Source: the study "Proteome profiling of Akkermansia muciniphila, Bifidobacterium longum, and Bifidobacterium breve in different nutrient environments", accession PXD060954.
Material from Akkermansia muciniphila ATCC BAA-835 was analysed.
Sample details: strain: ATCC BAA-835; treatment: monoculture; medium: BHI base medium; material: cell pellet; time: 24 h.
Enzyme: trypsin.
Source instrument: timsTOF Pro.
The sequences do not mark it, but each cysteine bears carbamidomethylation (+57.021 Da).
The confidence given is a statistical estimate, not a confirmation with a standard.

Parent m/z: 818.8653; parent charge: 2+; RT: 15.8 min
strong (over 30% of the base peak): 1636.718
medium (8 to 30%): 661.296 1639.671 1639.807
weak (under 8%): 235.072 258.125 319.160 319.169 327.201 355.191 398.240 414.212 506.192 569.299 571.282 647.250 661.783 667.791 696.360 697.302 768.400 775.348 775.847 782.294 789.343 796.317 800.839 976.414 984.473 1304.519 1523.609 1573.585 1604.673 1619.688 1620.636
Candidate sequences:
1. AWGVSNM[Oxidation]DVPEMER (45%)
Measured neutral mass: 1635.716 Da
Labelled peaks: 258.13 -> b2, 414.21 -> b4, 661.30 -> y5, 661.78 -> y11²⁺, 976.41 -> b9